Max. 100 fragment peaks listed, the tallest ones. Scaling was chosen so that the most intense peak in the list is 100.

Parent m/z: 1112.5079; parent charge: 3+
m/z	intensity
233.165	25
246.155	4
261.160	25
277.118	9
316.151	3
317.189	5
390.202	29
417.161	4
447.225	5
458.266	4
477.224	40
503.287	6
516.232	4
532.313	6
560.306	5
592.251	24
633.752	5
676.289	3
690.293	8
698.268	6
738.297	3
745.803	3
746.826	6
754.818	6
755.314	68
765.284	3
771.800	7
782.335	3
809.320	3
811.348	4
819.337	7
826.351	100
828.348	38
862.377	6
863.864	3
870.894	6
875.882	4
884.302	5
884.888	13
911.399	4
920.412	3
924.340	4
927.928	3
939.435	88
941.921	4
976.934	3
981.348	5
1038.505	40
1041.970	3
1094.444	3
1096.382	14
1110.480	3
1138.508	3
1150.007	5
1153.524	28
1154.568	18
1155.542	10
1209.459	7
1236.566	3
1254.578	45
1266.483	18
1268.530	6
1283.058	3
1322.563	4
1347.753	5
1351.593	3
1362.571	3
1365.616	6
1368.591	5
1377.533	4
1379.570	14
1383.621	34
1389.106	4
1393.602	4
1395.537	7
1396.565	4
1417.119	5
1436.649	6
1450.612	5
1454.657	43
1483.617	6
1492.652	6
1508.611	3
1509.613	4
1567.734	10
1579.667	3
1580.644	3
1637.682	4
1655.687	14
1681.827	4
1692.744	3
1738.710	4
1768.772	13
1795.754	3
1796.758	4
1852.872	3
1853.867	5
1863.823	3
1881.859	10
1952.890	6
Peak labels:
a2: 233.165
y2: 246.155
b2: 261.160
int. FE: 277.118
int. TDV: 316.151
y3: 317.189
b3: 390.202
int. AETD: 417.161
int. FELG: 447.225
y4: 477.224
b4: 503.287
a5: 532.313
b5: 560.306
y5: 592.251
y6-17: 738.297
y6: 755.314
y7-17: 809.320
b16-18^2+: 819.337
y7: 826.351
b16^2+: 828.348
b17-18^2+: 875.882
b17^2+: 884.888
y8: 939.435
b19^2+: 976.934
y9: 1038.505
b11: 1138.508
y10: 1153.524
y11-18: 1236.566
y11: 1254.578
y12-18: 1365.616
b13: 1368.591
y12: 1383.621
y27^2+: 1417.119
y13-18: 1436.649
y13: 1454.657
b14: 1483.617
y14: 1567.734
b16-18: 1637.682
b16: 1655.687
b17: 1768.772
y17: 1852.872
y17 isotope: 1853.867
b18-18: 1863.823
b18: 1881.859
b19: 1952.890
Interpretation: LFELGPDGGDHETDGDLLAETDVLAYDC[Carbamidomethyl]AAR
Probability: 99%
Close rivals: none found
PTMs: carbamidomethylation on C28 | Chemical formula: C142H215N37O54S | Mass error: +2.5 ppm | Organism: Homo sapiens | Neutral mass: 3334.502 Da

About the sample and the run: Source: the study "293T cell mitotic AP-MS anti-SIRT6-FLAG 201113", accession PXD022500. The biological material was derived from Homo sapiens. Sample details: strain: HEK293T; material: cells; treatment: paclitaxel (mitotic arrest); time: mitosis; medium: DMEM with 10% fetal bovine serum; extract: anti-FLAG immunoprecipitation, in-gel digest. Protein digestion was performed with trypsin. Spectra were recorded on Q Exactive HF using HCD fragmentation.